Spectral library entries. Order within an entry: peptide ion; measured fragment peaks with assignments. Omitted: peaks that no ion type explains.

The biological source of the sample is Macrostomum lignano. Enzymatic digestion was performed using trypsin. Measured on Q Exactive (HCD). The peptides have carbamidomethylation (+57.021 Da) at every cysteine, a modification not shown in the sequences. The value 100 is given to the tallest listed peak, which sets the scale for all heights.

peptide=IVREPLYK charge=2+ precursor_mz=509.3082
102.055  3 (immonium E); 112.087  2 (immonium R-NH3); 129.103  61 (y1-H2O); 130.087  56 (y1-NH3)
136.076  100 (immonium Y); 147.113  59 (y1); 183.149  5 (int PL-CO); 185.165  14 (a2)
211.144  3 (int PL); 213.160  5 (b2); 249.656  2 (b4 2+); 292.165  7 (y2-H2O)
293.148  2 (y2-NH3); 298.182  15 (b5 2+); 310.176  33 (y2); 352.234  2 (b3-NH3)
354.725  2 (b6 2+); 369.261  13 (b3); 383.203  2 (int REP); 423.259  2 (y3)
452.767  3 (y7 2+); 470.309  9 (a4); 481.277  4 (b4-NH3); 482.273  3 (int VREP)
498.304  21 (b4); 520.312  4 (y4); 567.362  2 (a5); 578.329  3 (b5-NH3)
595.358  14 (b5); 680.446  49 (a6); 708.441  64 (b6); 788.433  4 (y6-NH3)
805.456  5 (y6); 843.510  33 (a7); 871.505  16 (b7); 904.530  6 (y7)
Confidence: 0.99

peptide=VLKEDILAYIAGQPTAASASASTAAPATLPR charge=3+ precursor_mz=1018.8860
101.071  19 (immonium Q); 129.066  11 (int AG); 136.076  57 (immonium Y); 171.113  9 (int PT-CO)
175.119  16 (y1); 181.097  21 (int PT-H2O); 185.128  13 (int LA); 185.165  9 (a2)
186.087  11 (int GQ); 187.144  9 (int TL-CO); 199.108  16 (int PT); 199.181  10 (int IL-CO)
215.139  13 (int TL); 226.118  12 (int QP); 227.175  11 (int IL); 242.150  17 (int IAG)
249.160  17 (int YI-CO); 252.135  26 (int PTA-H2O); 255.145  12 (y2-NH3); 257.124  14 (int AGQ)
270.145  27 (int PTA); 272.172  35 (y2); 277.154  12 (int YI); 341.182  27 (int PTAA)
348.193  15 (int LAY); 358.160  10 (int EDI); 385.254  11 (y3); 428.213  11 (int PTAAS)
486.256  10 (int LKED); 654.394  100 (y6); 698.407  10 (b6); 725.431  61 (y7)
796.468  46 (y8); 811.486  10 (b7); 882.527  21 (b8); 897.518  36 (y9)
984.548  59 (y10); 1045.593  20 (b9); 1055.586  27 (y11); 1142.618  42 (y12)
1213.647  13 (y13); 1300.686  23 (y14); 1371.716  10 (y15); 1414.790  10 (b13)
Confidence: 0.99

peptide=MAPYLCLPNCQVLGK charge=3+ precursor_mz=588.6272
101.072  10 (immonium Q); 104.053  22 (immonium M); 129.102  100 (y1-H2O); 130.087  10 (y1-NH3)
133.043  27 (immonium C(cam)); 136.076  45 (immonium Y); 147.113  13 (y1); 175.090  29 (a2)
186.124  8 (y2-H2O); 203.085  11 (b2); 204.135  32 (y2); 317.218  15 (y3)
372.135  11 (int PNC); 374.208  25 (int PYL); 388.165  9 (int CQV); 458.240  15 (y8 2+)
463.204  10 (b4); 500.193  13 (int PNCQ); 534.238  13 (int PYLC); 576.284  9 (b5)
599.261  12 (int PNCQV); 647.325  10 (int PYLCL); 704.374  8 (y6); 712.344  9 (int PNCQVL)
818.422  10 (y7); 915.473  30 (y8)
Confidence: 0.99

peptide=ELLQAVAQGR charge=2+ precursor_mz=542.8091
101.072  21 (immonium Q); 102.055  10 (a1); 112.087  7 (immonium R-NH3); 158.092  7 (y1-NH3)
171.113  8 (int AV); 175.119  24 (y1); 199.181  12 (int LL-CO); 200.103  13 (int QA)
215.139  100 (a2); 225.124  16 (b2-H2O); 227.176  9 (int LL); 232.141  13 (y2)
242.150  32 (int LQ); 243.134  56 (b2); 299.171  7 (int QAV); 313.187  8 (int LQA)
338.207  14 (b3-H2O); 343.172  7 (y3-NH3); 355.234  11 (int LLQ); 360.198  11 (y3)
431.236  53 (y4); 530.305  46 (y5); 601.342  96 (y6); 712.373  20 (y7-NH3)
729.400  57 (y7); 842.486  27 (y8)
Confidence: 0.99

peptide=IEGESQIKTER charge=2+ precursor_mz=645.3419
101.072  7 (immonium Q); 102.055  12 (immonium E); 159.077  7 (int EG-CO); 175.119  35 (y1)
187.071  17 (int EG); 198.088  4 (int SQ-H2O); 215.139  83 (a2); 216.098  12 (int SQ)
243.134  52 (b2); 274.103  5 (int GES); 298.104  8 (int EGE-H2O); 300.156  19 (b3)
304.162  10 (y2); 316.114  7 (int EGE); 401.203  5 (a4); 402.161  4 (int GESQ)
405.209  31 (y3); 429.198  6 (b4); 431.243  23 (y7 2+); 495.765  5 (y8 2+)
515.274  5 (y9-H2O 2+); 524.275  51 (y9 2+); 533.305  42 (y4); 579.791  29 (y10-H2O 2+)
588.797  50 (y10 2+); 636.332  6 (parent-H2O 2+); 774.448  17 (y6); 844.454  4 (y7-NH3)
861.480  51 (y7); 990.522  9 (y8); 1029.534  5 (y9-H2O); 1030.521  8 (y9-NH3)
1047.543  100 (y9); 1158.574  6 (y10-H2O); 1176.586  27 (y10)
Confidence: 0.99

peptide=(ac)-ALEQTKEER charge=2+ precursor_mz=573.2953
101.071  19 (immonium Q); 102.056  18 (immonium E); 112.087  7 (immonium R-NH3); 114.055  8 (b1)
158.092  8 (y1-NH3); 175.119  75 (y1); 212.103  6 (int QT-H2O); 215.139  28 (int LE-CO)
227.139  100 (b2); 230.114  6 (int QT); 230.150  9 (int TK); 240.098  17 (int EQ-H2O)
243.134  52 (int LE); 258.111  8 (int EQ); 304.161  76 (y2); 356.182  30 (b3)
371.192  11 (int LEQ); 386.701  32 (y6-H2O 2+); 387.193  40 (y6-NH3 2+); 395.707  11 (y6 2+)
433.204  34 (y3); 451.222  42 (y7-H2O 2+); 460.228  27 (y7 2+); 508.260  6 (y8-NH3 2+)
516.770  38 (y8 2+); 561.300  41 (y4); 564.288  13 (parent-H2O 2+); 644.339  5 (y5-H2O)
662.347  96 (y5); 772.396  15 (y6-H2O); 773.380  28 (y6-NH3); 790.406  85 (y6)
842.429  6 (b7); 901.437  19 (y7-H2O); 902.428  15 (y7-NH3); 919.449  83 (y7)
1032.534  12 (y8)
Confidence: 0.99